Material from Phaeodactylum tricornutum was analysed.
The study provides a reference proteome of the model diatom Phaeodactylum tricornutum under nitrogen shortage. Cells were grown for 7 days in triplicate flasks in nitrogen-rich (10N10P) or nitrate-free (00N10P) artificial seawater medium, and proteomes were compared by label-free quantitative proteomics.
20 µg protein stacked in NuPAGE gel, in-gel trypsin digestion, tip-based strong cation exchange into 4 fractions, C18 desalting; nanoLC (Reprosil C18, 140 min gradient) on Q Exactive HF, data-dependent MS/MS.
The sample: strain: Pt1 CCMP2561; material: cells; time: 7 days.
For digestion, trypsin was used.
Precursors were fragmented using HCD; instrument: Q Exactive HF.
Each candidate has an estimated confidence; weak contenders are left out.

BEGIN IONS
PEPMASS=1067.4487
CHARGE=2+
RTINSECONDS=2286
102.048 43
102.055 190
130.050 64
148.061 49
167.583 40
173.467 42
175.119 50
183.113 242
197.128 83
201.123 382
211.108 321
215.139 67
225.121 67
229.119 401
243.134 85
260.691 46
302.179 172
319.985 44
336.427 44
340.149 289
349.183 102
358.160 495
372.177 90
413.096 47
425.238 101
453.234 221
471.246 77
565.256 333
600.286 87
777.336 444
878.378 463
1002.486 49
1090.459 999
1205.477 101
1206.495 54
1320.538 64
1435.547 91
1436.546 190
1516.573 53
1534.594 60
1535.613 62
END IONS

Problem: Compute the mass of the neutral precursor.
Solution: The neutral mass is 2132.883 Da, from (m/z − 1.00728) × 2.

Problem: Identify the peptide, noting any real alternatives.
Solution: {"EVEIEVDDDPDTPDSESSR": 0.99}

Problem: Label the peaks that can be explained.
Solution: 102.055 a1, 175.119 y1, 201.123 a2, 211.108 b2-H2O, 215.139 internal EI-CO, 225.121 internal EI-H2O, 229.119 b2, 243.134 internal EI, 340.149 b3-H2O, 349.183 y3, 358.160 b3, 372.177 internal EIE, 453.234 b4-H2O, 471.246 b4, 565.256 y5, 600.286 b5, 777.336 y7, 878.378 y8, 1090.459 y10, 1205.477 y11, 1320.538 y12, 1435.547 y13, 1516.573 y14-H2O, 1534.594 y14

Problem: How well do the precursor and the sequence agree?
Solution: m/z calculated: 1067.4507. Resulting error: -1.9 ppm.

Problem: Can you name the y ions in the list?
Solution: y1, y3, y5, y7, y8, y10, y11, y12, y13 and y14.